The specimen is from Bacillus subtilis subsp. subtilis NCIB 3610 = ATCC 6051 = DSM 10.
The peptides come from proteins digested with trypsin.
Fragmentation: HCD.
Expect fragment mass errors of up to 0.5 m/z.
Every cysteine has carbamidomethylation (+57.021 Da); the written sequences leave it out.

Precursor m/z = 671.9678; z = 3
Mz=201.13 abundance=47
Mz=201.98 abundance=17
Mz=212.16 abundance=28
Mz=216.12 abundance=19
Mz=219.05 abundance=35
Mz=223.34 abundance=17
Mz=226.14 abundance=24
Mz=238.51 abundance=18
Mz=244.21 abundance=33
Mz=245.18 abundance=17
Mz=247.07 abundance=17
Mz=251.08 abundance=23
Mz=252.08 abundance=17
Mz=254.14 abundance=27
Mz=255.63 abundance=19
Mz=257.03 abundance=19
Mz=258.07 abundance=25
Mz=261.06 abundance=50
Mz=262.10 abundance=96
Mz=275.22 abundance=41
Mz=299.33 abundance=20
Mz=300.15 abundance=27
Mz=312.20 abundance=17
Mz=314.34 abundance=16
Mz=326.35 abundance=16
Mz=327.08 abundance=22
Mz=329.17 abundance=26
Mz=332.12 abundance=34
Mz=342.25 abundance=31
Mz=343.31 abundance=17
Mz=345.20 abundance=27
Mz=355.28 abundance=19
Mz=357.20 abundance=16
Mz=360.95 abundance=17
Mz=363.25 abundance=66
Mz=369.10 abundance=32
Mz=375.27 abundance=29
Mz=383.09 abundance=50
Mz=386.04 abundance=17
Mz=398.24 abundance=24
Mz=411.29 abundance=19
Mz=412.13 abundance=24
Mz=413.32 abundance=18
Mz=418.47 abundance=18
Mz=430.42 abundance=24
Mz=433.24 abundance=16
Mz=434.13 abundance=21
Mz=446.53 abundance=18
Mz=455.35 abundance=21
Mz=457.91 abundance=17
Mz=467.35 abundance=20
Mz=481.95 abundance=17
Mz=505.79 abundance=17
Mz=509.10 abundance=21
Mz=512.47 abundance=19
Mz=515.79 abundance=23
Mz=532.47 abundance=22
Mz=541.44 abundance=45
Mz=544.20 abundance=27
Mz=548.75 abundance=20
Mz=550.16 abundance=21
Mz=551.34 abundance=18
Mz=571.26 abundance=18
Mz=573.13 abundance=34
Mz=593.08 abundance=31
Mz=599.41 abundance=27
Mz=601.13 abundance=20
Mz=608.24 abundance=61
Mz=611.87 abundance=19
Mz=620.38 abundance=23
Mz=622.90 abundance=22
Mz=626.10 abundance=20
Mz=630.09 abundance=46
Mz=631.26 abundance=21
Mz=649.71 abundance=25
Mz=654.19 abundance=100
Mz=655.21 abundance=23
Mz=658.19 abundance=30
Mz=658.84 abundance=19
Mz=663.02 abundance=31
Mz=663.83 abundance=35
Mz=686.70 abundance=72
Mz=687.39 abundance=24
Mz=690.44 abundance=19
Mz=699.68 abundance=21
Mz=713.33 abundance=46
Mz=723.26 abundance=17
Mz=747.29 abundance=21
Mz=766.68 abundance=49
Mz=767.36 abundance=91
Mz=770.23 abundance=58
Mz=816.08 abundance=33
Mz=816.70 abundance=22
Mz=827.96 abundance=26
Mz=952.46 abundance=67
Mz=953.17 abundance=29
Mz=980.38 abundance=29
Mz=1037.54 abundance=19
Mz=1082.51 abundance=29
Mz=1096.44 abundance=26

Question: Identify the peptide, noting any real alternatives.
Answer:
#1 [-17.0265]-QAAEVCGGGGGGRPDMAQAGGK (prob. 99%)

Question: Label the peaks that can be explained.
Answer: {"686.70": "y16²⁺", "363.25": "y11³⁺", "383.09": "b4", "261.06": "y3", "766.68": "y17²⁺", "630.09": "y14²⁺", "573.13": "y12²⁺", "332.12": "y4", "816.08": "y18²⁺", "658.19": "y15²⁺", "544.20": "y11²⁺", "254.14": "b3", "226.14": "a3", "601.13": "y13²⁺"}

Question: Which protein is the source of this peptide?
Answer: Alanine--tRNA ligase (alaS, O34526), residues 837 to 858.

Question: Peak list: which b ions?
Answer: b3 and b4.

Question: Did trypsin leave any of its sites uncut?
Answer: Zero missed sites.